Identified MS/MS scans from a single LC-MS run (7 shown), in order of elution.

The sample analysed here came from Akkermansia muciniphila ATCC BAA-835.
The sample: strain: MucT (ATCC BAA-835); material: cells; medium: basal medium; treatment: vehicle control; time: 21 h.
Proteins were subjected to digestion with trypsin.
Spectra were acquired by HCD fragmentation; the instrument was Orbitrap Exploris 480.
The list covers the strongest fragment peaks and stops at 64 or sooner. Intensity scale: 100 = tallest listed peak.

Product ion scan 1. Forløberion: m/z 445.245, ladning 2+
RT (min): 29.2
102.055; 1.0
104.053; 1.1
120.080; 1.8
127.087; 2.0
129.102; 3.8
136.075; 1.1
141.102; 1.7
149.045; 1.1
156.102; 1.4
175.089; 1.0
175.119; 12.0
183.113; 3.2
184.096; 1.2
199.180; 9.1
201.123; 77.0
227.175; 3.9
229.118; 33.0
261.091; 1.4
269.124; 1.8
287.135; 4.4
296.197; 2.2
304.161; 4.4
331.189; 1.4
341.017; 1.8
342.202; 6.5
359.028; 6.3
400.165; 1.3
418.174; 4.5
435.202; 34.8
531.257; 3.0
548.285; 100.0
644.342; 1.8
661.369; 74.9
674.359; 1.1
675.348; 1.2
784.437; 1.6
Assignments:
102.06: E immonium
104.05: M immonium
175.12: y1
199.18: int LI-CO
201.12: a2
227.18: int LI
229.12: b2
261.09: int ME
287.14: y2-NH3
304.16: y2
331.19: y5++
342.20: b3
418.17: y3-NH3
435.20: y3
531.26: y4-NH3
548.29: y4
644.34: y5-NH3
661.37: y5
Sequence: DLILMER, 99%
Modifications: none | Elemental formula: C38H68N10O12S | Protein match: AMP-dependent synthetase and ligase (Amuc_1720, B2UMI2) | Location: 305-311 | Order taken from the database: D1-L2

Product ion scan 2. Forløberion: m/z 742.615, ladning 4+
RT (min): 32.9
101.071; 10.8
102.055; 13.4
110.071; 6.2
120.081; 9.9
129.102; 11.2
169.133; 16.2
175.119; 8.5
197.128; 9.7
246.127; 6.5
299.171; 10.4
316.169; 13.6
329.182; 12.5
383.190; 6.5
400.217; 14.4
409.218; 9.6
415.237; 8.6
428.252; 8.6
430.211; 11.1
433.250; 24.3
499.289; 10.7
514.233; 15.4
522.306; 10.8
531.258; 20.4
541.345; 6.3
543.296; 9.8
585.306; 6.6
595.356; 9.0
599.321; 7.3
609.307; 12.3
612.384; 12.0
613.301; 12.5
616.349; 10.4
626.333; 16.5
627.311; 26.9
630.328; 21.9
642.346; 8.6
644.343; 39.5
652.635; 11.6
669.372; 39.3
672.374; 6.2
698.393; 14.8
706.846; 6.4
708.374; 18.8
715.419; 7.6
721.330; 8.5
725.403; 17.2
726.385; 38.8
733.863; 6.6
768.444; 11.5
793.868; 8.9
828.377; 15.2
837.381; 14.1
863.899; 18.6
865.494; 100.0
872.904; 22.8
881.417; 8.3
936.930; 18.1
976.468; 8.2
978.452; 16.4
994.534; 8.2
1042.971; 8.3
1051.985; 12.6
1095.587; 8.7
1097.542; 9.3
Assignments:
101.07: Q immonium
102.06: a1
110.07: H immonium
120.08: F immonium
169.13: int PV-CO
175.12: y1
197.13: int PV
409.22: y3
433.25: y7++
522.31: y4
669.37: y5
706.85: b11++
768.44: y6
793.87: b13++
828.38: b14-H2O++
837.38: b14++
863.90: b15-H2O++
865.49: y7
872.90: b15++
936.93: b16++
978.45: b17-H2O++
994.53: y8
1042.97: b18-H2O++
1051.99: b18++
1095.59: y9
Sequence: EKELDRIEHFDACSAQTEPVFLAYR, 99%
Modifications: none | Elemental formula: C131H199N35O42S | Protein match: DUF1015 domain-containing protein (Amuc_0704, B2UQ06) | Location: 127-151 | Order taken from the database: E1-D11, A12-C13, A23-Y24

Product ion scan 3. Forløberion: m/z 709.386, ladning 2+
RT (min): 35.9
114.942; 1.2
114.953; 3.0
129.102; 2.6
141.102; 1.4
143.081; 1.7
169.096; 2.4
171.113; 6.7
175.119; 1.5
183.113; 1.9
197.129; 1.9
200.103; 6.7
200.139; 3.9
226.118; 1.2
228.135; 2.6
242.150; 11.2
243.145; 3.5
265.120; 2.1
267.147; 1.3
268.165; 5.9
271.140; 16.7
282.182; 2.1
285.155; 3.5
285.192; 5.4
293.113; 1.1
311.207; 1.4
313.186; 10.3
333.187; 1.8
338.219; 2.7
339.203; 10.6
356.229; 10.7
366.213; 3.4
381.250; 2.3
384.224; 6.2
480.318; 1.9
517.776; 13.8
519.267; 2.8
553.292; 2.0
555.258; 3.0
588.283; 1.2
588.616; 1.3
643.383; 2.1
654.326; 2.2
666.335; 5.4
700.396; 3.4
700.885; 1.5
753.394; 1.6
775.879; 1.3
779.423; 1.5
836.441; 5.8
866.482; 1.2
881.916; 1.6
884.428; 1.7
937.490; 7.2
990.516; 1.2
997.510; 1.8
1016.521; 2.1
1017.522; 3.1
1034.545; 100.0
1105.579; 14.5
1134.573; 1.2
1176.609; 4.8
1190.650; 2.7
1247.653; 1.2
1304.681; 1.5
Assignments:
141.10: int AP-CO
143.08: int AA
169.10: int AP
171.11: b2
175.12: y1
200.10: int GAA
242.15: b3
271.14: int GAAA
285.19: a4
313.19: b4
333.19: y3
356.23: a5
366.21: b5-H2O
384.22: b5
517.78: y9++
519.27: y4
553.29: y10++
666.34: y5
779.42: y6
836.44: y7
937.49: y8
1016.52: y9-H2O
1017.52: y9-NH3
1034.55: y9
1105.58: y10
1176.61: y11
1247.65: y12
1304.68: y13
Sequence: LGAAAPTGLFWGTR, 99%
Modifications: none | Elemental formula: C66H100N18O17 | Protein match: Beta-hexosaminidase Amuc_2136 (Amuc_2136, B2UPR7) | Location: 195-208 | Order taken from the database: G12-T13
Further peaks fit a co-eluting peptide: QVGVPAIVVYMNK/2 at m/z 709.40, with b2 228.14, b3 285.16, y4 555.26, y5 654.33, y6 753.39, y7 866.48

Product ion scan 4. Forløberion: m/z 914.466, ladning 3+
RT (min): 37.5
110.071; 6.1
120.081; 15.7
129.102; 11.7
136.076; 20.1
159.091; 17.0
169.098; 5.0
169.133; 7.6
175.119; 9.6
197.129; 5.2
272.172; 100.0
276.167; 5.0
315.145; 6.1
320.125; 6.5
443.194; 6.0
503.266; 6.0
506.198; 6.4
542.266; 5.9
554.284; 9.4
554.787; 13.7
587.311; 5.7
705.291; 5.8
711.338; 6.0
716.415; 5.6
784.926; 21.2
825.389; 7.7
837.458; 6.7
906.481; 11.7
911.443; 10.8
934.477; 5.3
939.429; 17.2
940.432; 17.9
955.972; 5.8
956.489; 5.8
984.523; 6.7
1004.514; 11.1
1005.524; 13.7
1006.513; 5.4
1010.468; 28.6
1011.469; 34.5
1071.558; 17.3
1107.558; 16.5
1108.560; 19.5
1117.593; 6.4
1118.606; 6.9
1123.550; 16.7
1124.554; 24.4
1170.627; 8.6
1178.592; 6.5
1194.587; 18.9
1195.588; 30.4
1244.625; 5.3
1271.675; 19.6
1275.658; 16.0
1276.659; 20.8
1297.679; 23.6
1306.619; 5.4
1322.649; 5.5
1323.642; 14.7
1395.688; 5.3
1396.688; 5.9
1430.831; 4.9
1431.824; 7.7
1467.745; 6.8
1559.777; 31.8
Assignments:
136.08: Y immonium
175.12: y1
554.28: y10++
911.44: y8
1004.51: b9
1005.52: b9 isotope
1071.56: y20++
1107.56: y10
1108.56: y10 isotope
1117.59: b10
1118.61: b10 isotope
1178.59: y11
1275.66: y12
1276.66: y12 isotope
1395.69: b12
1396.69: b12 isotope
Sequence: QRLSDLGYAIYDAPAPVGSYVQCVR, 90%
Modifications: none | Elemental formula: C122H189N33O37S | Protein match: Endoribonuclease L-PSP (Amuc_1705, B2UMG7) | Location: 9-33 | Order taken from the database: Q1-D5, L6-A9, Y11-D12, P16-V17, G18-V24
Further peaks fit a co-eluting peptide: GDFWQALANNGNTYTR/2 at m/z 914.42, with y2 276.17, b3 320.13, y6 711.34, y7 825.39, y8 939.43, y9 1010.47, y10 1123.55, y11 1194.59, y12 1322.65

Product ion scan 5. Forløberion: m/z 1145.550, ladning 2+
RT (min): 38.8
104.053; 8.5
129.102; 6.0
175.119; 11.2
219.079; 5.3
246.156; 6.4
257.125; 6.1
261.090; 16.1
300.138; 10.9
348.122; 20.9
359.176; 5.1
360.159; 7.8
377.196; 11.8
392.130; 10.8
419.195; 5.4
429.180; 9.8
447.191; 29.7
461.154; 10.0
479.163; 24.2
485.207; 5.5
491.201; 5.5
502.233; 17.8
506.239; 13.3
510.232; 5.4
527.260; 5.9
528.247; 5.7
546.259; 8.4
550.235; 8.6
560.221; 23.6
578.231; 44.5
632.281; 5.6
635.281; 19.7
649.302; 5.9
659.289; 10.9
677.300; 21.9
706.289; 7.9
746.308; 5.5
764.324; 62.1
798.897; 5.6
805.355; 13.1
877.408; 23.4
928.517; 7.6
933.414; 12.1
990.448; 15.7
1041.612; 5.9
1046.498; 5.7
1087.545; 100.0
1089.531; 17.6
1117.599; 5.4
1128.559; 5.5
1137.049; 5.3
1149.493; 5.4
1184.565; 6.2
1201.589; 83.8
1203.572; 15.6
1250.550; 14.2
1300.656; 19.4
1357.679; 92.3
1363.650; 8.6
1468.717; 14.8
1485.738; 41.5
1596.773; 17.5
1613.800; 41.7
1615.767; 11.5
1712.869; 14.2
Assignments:
104.05: M immonium
175.12: y1
219.08: int SM
246.16: y2
257.13: int QQ
261.09: int ME
300.14: b3-H2O
348.12: int SME
359.18: int MVQ
360.16: int EMV
377.20: y3
392.13: int MEM
419.20: a4
429.18: b4-H2O
447.19: b4
479.16: int SMEM
491.20: int MEMV
506.24: y4
550.24: a5
560.22: b5-H2O
578.23: b5
635.28: y5
649.30: a6
659.29: b6-H2O
677.30: b6
746.31: y6-H2O
764.32: y6
805.36: b7
877.41: y7
933.41: b8
1087.55: y9
1184.57: y10-NH3
1201.59: y10
1300.66: y11
1357.68: y12
1468.72: y13-NH3
1485.74: y13
1596.77: y14-NH3
1613.80: y14
1712.87: y15
Sequence: VSMEMVQQGVNPLIEEEMAR, 99%
Modifications: none | Elemental formula: C95H160N26O33S3 | Protein match: Phosphate acyltransferase (plsX, B2UMF9) | Location: 317-336 | Order taken from the database: V1-E4, P12-L13

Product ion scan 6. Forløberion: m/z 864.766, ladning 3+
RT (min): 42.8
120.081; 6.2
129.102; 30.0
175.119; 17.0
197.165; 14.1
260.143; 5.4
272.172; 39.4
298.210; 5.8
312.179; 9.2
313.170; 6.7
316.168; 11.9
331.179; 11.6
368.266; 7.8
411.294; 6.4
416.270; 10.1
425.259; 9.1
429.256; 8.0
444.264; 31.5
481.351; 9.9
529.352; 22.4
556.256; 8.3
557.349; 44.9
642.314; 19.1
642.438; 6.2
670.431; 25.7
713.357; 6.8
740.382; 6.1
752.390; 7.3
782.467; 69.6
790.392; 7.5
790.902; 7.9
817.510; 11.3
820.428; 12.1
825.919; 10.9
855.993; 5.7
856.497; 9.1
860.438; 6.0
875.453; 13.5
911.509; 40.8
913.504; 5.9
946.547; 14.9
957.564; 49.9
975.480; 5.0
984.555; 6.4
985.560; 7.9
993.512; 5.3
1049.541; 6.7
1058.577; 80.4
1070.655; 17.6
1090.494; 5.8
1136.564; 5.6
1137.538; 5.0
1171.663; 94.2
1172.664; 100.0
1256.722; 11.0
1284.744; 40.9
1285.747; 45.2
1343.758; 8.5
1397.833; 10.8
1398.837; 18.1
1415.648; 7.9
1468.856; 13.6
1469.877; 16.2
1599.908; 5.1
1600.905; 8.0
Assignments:
120.08: F immonium
175.12: y1
272.17: y2
642.31: y6
713.36: y7
740.38: b7
860.44: y8
1090.49: y10
1415.65: y13
Sequence: ALPESELPVLQPDLDDFAPTGDPR, 90%
Modifications: none | Elemental formula: C115H178N28O40 | Protein match: Leucine--tRNA ligase (leuS, B2UM29) | Location: 476-499 | Order taken from the database: A1-L7, P8-Q11, P12-L14, P19-D22
Further peaks fit a co-eluting peptide: KMALILFEPFIIHR/2 at m/z 864.51, with b2 260.14, y2 312.18, b3 331.18, y3 425.26, b4 444.26, b5 557.35, b6 670.43, y6 782.47, y7 911.51, b8 946.55, y8 1058.58, y9 1171.66, y10 1284.74, y11 1397.83, y13 1599.91

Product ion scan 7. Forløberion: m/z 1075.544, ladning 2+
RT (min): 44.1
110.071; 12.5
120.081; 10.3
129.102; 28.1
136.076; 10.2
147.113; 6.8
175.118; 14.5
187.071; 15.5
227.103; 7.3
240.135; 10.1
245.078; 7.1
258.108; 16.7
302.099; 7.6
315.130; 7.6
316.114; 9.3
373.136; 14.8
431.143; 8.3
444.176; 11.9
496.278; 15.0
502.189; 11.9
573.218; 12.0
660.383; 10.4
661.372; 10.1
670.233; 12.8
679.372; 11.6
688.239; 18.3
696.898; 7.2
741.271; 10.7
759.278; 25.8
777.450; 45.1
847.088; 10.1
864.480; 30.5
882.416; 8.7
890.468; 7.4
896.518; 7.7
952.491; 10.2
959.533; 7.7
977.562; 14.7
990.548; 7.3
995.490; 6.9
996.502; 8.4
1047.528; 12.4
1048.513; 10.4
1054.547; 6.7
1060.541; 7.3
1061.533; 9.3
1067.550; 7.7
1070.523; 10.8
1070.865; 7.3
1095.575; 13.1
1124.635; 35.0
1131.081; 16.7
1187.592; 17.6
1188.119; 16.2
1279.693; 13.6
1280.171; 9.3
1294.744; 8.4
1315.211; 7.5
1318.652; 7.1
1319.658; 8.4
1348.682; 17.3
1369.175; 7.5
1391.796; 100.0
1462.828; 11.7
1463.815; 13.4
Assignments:
120.08: F immonium
129.10: y1-H2O
147.11: y1
187.07: b2
245.08: int ED
258.11: b3
302.10: int GED
315.13: b4
316.11: int DEA
373.14: int AGED
431.14: int GEDE
444.18: b5
496.28: y4
670.23: b7-H2O
688.24: b7
741.27: b8-H2O
759.28: b8
777.45: y7
864.48: y8
977.56: y9
1124.64: y10
1294.74: y12
1391.80: y13
1462.83: y14
Sequence: DAAGEDEAPGIFLSPAITFTK, 90%
Modifications: none | Elemental formula: C97H148N22O33 | Protein match: LicD family protein (Amuc_1746, B2UMK8) | Location: 217-237 | Order taken from the database: D1-A2, D6-E7, G10-I11, P15-I17, T18-T20